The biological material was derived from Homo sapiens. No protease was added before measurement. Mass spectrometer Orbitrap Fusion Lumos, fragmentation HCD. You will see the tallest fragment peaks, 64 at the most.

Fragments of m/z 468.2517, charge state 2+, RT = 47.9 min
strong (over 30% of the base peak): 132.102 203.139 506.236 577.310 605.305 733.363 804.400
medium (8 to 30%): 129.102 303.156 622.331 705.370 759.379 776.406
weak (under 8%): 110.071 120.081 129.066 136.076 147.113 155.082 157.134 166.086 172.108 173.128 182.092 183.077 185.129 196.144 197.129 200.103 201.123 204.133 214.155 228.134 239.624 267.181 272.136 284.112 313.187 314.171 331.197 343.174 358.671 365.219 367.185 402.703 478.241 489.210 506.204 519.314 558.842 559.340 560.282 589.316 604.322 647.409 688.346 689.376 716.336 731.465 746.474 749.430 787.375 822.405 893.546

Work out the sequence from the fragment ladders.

The uncharged mass of the precursor at m/z 468.2517 (2+) is 934.489 Da.

y series (read from the C-terminus; start 19.018, water plus a proton):
y1 132.102: +113.084 = L/I
y2 203.139: +71.037 = A
y3 331.197: +128.058 = Q
MH+ exceeds the last y ion by 604.30, corresponding to residues not identified by this step

Start at 1.007 (a proton) and follow the b series from the N-terminus:
b2 272.136: +271.129 = a gap that could be D + R
b3 343.174: +71.038 = A
b4 506.236: +163.062 = Y
b5 605.305: +99.069 = V
b6 733.363: +128.058 = Q
b7 804.400: +71.037 = A
Mass difference, last b ion to MH+ minus H2O: 113.09 = L/I

The steps fix [271.129]AYVQAL, where a mass stands for residues that they leave open. L stands for leucine or isoleucine, which have the same mass.

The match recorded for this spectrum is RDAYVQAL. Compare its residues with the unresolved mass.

RD weighs 271.128, for the gap of 271.129.
The peptide's calculated mass is 934.487 Da.

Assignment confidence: 99%
Peak labels:
  132.10 y1
  136.08 imm Y
  172.11 internal QA-CO
  185.13 y2-H2O
  200.10 internal QA
  203.14 y2
  228.13 internal VQ
  272.14 b2
  303.16 b5++
  313.19 y3-H2O
  314.17 y3-NH3
  331.20 y3
  343.17 b3
  358.67 b6-NH3++
  367.19 b6++
  402.70 b7++
  478.24 a4
  489.21 b4-NH3
  506.24 b4
  577.31 a5
  605.31 b5
  705.37 a6
  716.34 b6-NH3
  733.36 b6
  776.41 a7
  787.38 b7-NH3
  804.40 b7